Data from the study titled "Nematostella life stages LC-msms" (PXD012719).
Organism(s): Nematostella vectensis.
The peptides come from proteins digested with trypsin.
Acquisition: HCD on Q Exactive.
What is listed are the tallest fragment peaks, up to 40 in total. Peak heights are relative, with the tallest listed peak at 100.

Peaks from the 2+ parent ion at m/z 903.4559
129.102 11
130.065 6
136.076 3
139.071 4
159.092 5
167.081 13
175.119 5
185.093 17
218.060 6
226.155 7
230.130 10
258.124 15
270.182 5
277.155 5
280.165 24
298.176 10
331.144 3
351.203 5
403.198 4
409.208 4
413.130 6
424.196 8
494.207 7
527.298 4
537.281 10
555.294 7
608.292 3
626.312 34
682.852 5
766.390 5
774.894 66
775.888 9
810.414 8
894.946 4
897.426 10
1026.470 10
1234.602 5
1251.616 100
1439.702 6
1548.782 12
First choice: WAPSIPKENFSC[Carbamidomethyl]LTR - 0.99
Modifications: carbamidomethylation on C12
Chemical formula: C81H124N22O23S
Mass error: +2.3 ppm
Bonds covered: 7 of 14
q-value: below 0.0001
Organism: Nematostella vectensis
Fragment ions:
159.092	immonium W
167.081	internal PS-18
175.119	y1
185.093	internal PS
226.155	internal PK
230.130	a2
258.124	b2
280.165	internal PSI-18
298.176	internal PSI
424.196	b4-18
527.298	a5
537.281	b5-18
555.294	b5
626.312	y10^2
682.852	y11^2
766.390	y13-17^2
774.894	y13^2
810.414	y14^2
894.946	precursor-17^2
897.426	y7
1026.470	y8
1251.616	y10
1548.782	y13